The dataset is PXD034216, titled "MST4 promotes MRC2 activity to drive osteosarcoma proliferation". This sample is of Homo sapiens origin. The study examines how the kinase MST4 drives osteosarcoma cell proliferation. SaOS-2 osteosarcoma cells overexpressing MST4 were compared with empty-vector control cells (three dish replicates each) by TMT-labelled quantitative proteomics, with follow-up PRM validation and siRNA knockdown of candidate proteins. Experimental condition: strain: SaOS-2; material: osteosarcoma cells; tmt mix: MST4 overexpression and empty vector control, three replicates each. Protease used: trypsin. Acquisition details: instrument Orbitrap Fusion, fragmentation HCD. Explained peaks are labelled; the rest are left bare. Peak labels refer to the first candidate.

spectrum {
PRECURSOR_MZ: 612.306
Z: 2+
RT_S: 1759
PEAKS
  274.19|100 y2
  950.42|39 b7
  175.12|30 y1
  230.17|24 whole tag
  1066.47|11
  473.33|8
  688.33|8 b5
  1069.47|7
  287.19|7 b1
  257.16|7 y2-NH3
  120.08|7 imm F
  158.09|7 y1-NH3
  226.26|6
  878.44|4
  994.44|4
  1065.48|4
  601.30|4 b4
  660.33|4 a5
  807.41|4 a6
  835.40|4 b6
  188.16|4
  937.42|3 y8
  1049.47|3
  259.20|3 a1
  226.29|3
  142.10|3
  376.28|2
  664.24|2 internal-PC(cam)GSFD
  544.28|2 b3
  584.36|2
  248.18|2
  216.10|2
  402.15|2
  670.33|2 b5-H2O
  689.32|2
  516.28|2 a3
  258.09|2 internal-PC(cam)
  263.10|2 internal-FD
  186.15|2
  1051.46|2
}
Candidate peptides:
1. (tmt)-GPC(cam)GSFDVR (99%)
Modified residues: a TMT 6/10/11-plex tag on the N-terminus and carbamidomethylation on C3
Protein: ATP-dependent RNA helicase DHX30 (DHX30, Q7L2E3)
Residues: 1181-1189
Taxon: Homo sapiens
Observed mass: 1222.597 Da
Order not fixed by the main ion series: P2-C3